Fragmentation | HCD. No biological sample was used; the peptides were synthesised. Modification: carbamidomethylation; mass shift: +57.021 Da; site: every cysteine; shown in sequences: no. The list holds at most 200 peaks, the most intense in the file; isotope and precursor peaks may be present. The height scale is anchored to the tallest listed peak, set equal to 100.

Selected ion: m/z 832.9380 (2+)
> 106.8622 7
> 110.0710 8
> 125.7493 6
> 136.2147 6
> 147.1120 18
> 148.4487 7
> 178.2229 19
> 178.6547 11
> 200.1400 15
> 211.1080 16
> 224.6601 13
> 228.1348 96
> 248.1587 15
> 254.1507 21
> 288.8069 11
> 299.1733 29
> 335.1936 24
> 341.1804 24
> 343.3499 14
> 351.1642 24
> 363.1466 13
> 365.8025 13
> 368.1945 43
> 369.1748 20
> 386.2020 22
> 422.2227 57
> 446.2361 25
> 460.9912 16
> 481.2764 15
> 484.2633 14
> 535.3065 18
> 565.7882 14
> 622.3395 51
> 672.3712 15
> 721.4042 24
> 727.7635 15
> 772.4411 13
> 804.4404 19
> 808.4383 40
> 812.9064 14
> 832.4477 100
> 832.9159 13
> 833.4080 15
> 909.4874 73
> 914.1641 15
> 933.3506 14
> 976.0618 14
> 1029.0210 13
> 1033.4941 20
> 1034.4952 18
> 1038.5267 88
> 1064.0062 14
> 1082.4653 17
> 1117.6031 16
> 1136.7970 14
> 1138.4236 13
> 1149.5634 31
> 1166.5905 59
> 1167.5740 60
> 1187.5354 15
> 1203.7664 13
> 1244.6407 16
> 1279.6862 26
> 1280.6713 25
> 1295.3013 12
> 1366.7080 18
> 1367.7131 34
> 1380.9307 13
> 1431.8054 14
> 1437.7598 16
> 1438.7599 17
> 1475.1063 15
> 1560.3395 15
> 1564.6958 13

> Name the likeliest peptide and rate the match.
* LNASLQETSVSISSTK (0.99)

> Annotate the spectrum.
y1 at 147.1120; y2 at 248.1587; y3 at 335.1936; y4 at 422.2227; y5 at 535.3065; y6 at 622.3395; y7 at 721.4042; y8 at 808.4383; y9 at 909.4874; y10 at 1038.5267; y11 at 1166.5905; y12 at 1279.6862; y13 at 1366.7080; y14 at 1437.7598; b2 at 228.1348; b3 at 299.1733; b4 at 386.2020; y9-H2O++ at 446.2361; y11-NH3 at 1149.5634; b2-NH3 at 211.1080; b4-H2O at 368.1945; b4-NH3 at 369.1748; b5-H2O at 481.2764; a2 at 200.1400; y14 isotope at 1438.7599

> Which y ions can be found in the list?
y1, y2, y3, y4, y5, y6, y7, y8, y9, y10, y11, y12, y13 and y14.

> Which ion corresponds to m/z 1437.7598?
That's y14 at m/z 1437.7598, in other words the last 14 residues (ASLQETSVSISSTK), charge 1+.

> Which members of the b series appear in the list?
b2, b3 and b4.